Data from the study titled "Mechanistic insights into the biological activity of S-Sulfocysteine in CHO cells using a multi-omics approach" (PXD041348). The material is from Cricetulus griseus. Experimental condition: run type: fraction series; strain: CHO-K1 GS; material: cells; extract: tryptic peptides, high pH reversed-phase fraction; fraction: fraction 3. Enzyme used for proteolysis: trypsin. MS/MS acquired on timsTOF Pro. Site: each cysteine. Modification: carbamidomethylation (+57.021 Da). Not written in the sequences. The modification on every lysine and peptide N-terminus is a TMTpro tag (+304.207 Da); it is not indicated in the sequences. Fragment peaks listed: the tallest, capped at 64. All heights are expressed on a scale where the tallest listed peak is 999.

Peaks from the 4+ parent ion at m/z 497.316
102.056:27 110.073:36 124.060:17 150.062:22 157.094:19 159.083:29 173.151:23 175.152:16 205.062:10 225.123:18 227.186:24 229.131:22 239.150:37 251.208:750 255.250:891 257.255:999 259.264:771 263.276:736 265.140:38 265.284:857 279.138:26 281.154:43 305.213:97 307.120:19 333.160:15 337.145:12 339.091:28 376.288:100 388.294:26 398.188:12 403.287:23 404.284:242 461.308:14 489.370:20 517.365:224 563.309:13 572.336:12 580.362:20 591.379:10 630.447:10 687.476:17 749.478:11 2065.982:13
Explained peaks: 580.362 (y2); 404.284 (b1); 517.365 (b2); 630.447 (b3); 687.476 (b4); 376.288 (a1); 489.370 (a2); 102.056 (imm. E); 305.213 (intact tag)
Ranking: {"VLLGETGKEK": "strong"}
Modified residues: only the fixed ones
Calculated monoisotopic mass: 1985.2343 Da
Bond coverage: 5 of 9
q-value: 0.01
Precursor neutral mass: 1985.235 Da